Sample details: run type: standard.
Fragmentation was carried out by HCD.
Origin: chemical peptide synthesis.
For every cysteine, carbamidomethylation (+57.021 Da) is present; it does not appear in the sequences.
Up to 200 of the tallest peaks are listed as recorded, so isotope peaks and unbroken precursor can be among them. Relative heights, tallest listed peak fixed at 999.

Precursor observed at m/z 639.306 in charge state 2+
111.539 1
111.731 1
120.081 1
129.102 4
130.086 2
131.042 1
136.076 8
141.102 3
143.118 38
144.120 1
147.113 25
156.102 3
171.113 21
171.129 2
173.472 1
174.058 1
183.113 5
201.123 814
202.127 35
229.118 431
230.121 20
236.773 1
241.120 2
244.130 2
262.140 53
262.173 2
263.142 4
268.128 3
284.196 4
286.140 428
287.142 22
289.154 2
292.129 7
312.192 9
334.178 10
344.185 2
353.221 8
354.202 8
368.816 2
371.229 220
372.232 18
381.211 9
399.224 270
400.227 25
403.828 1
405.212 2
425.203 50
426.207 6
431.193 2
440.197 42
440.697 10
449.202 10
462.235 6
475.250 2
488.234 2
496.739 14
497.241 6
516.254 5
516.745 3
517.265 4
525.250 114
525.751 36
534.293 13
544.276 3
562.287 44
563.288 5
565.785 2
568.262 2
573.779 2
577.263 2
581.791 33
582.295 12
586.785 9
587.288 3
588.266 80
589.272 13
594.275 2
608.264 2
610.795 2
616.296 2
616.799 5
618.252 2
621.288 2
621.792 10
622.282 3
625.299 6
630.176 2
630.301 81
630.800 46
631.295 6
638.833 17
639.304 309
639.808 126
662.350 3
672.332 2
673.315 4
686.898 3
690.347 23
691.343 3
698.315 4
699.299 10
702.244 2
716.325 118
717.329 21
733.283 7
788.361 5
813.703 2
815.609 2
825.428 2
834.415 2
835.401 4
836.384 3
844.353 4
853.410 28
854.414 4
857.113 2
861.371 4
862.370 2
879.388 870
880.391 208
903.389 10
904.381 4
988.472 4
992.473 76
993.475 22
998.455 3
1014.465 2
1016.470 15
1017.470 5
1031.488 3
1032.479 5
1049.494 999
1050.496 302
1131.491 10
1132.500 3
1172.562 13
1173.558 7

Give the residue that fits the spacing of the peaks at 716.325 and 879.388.
The step is 163.063; tyrosine (Y) has residue mass 163.063 and matches it.

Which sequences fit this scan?
DIGIYQYYDK
Confidence: 99%

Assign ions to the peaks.
- 129.102: y(1)-H2O
- 130.086: y(1)-NH3
- 136.076: imm Y
- 143.118: internal-IG-CO
- 144.120: internal-IG-CO 13C
- 147.113: y(1)
- 171.113: internal-IG
- 201.123: a(2)
- 202.127: a(2) 13C
- 229.118: b(2)
- 230.121: b(2) 13C
- 244.130: y(2)-H2O
- 262.140: y(2)
- 263.142: y(2) 13C
- 268.128: b(3)-H2O
- 284.196: internal-IGI
- 286.140: b(3)
- 287.142: b(3) 13C
- 292.129: internal-YQ
- 334.178: internal-GIY
- 371.229: a(4)
- 372.232: a(4) 13C
- 381.211: b(4)-H2O
- 399.224: b(4)
- 400.227: b(4) 13C
- 405.212: internal-IYQ
- 425.203: y(3)
- 426.207: y(3) 13C
- 431.193: y(6)-H2O 2+
- 440.197: y(6) 2+
- 440.697: y(6) 2+ 13C
- 462.235: internal-GIYQ
- 496.739: y(7) 2+
- 497.241: y(7) 2+ 13C
- 525.250: y(8) 2+
- 525.751: y(8) 2+ 13C
- 534.293: a(5)
- 544.276: b(5)-H2O
- 562.287: b(5)
- 563.288: b(5) 13C
- 581.791: y(9) 2+
- 582.295: y(9) 2+ 13C
- 588.266: y(4)
- 589.272: y(4) 13C
- 618.252: internal-YQYY
- 630.301: prec-H2O 2+
- 630.800: prec-H2O 2+ 13C
- 639.304: prec 2+
- 639.808: prec 2+ 13C
- 662.350: a(6)
- 672.332: b(6)-H2O
- 673.315: b(6)-NH3
- 690.347: b(6)
- 698.315: y(5)-H2O
- 699.299: y(5)-NH3
- 716.325: y(5)
- 717.329: y(5) 13C
- 835.401: b(7)-H2O
- 836.384: b(7)-NH3
- 853.410: b(7)
- 854.414: b(7) 13C
- 861.371: y(6)-H2O
- 862.370: y(6)-H2O 13C
- 879.388: y(6)
- 880.391: y(6) 13C
- 988.472: a(8)
- 992.473: y(7)
- 993.475: y(7) 13C
- 998.455: b(8)-H2O
- 1016.470: b(8)
- 1017.470: b(8) 13C
- 1031.488: y(8)-H2O
- 1049.494: y(8)
- 1050.496: y(8) 13C
- 1131.491: b(9)
- 1132.500: b(9) 13C